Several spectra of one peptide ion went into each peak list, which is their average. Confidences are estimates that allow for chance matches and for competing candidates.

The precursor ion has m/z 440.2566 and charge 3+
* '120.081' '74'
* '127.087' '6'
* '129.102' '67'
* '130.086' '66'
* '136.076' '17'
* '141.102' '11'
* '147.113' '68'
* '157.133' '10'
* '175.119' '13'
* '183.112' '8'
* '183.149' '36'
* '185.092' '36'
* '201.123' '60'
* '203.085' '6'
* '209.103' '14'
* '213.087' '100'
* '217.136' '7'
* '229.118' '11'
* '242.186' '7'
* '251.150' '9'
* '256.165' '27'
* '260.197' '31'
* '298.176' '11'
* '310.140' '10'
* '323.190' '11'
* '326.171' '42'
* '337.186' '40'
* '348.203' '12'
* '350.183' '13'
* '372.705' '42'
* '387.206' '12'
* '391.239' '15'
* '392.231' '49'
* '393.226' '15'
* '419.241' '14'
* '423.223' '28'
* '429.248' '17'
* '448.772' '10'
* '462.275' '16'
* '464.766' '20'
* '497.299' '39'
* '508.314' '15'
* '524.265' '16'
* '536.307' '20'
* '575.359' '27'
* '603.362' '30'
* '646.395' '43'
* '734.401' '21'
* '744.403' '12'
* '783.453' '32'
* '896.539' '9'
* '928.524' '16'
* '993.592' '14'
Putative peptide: PDIPLHALAMLK - high
Mods: none; Explained intensity: 81%; Protein's organism: Escherichia coli
Marked peaks:
| m/z | ion |
|---|---|
| 129.102 | y1-H2O |
| 130.086 | y1-NH3 |
| 147.113 | y1 |
| 185.092 | a2 |
| 201.123 | internal DI-CO |
| 203.085 | internal AM |
| 209.103 | internal HA |
| 213.087 | b2 |
| 229.118 | internal DI |
| 242.186 | y2-H2O |
| 251.150 | internal LH |
| 256.165 | internal ALA |
| 260.197 | y2 |
| 298.176 | a3 |
| 326.171 | b3 |
| 337.186 | b6++ |
| 348.203 | internal PLH |
| 372.705 | b7++ |
| 387.206 | internal ALAM |
| 391.239 | y3 |
| 392.231 | y7++ |
| 393.226 | internal HALA |
| 419.241 | internal PLHA |
| 423.223 | b4 |
| 429.248 | b8++ |
| 448.772 | y8++ |
| 462.275 | y4 |
| 464.766 | b9++ |
| 497.299 | y9++ |
| 508.314 | a5 |
| 536.307 | b5 |
| 575.359 | y5 |
| 603.362 | internal PLHALA |
| 646.395 | y6 |
| 744.403 | b7 |
| 783.453 | y7 |
| 896.539 | y8 |
| 928.524 | b9 |
| 993.592 | y9 |

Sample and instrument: Organism: Escherichia coli. Precursors were fragmented using HCD.